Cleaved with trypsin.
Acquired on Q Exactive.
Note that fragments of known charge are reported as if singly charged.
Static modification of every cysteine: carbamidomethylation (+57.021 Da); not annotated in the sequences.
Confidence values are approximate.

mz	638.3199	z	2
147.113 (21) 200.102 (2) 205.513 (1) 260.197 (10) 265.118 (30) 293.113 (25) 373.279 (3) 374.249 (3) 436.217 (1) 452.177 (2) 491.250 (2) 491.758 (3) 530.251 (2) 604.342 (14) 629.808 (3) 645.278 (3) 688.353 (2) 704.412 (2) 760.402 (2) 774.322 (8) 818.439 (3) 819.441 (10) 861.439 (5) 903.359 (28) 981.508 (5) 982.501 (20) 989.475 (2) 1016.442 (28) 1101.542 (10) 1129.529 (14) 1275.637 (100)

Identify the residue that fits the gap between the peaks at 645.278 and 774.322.
The interval measures 129.044 and matches glutamate (E), residue mass 129.043.

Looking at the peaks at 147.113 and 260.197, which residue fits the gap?
The residue matching the gap of 113.084 is leucine or isoleucine (L/I), residue mass 113.084.

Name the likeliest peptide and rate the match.
#1 RVNCDEELLK, 99%

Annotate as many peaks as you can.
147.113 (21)[y1] 200.102 (2)[unassigned] 205.513 (1)[unassigned] 260.197 (10)[y2] 265.118 (30)[unassigned] 293.113 (25)[unassigned] 373.279 (3)[y3] 374.249 (3)[unassigned] 436.217 (1)[unassigned] 452.177 (2)[b7(2+)] 491.250 (2)[unassigned] 491.758 (3)[unassigned] 530.251 (2)[b4] 604.342 (14)[unassigned] 629.808 (3)[prec-NH3(2+)] 645.278 (3)[b5] 688.353 (2)[unassigned] 704.412 (2)[unassigned] 760.402 (2)[unassigned] 774.322 (8)[b6] 818.439 (3)[unassigned] 819.441 (10)[unassigned] 861.439 (5)[unassigned] 903.359 (28)[b7] 981.508 (5)[unassigned] 982.501 (20)[unassigned] 989.475 (2)[unassigned] 1016.442 (28)[b8] 1101.542 (10)[y9-H2O] 1129.529 (14)[b9] 1275.637 (100)[prec]

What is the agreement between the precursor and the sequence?
The theoretical m/z is 638.3217, which gives an error of -2.9 ppm.

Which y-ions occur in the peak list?
y1, y2 and y3.

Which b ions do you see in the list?
b4, b5, b6, b7, b8 and b9.

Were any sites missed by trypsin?
The enzyme failed to cut after R1, giving a count of 1.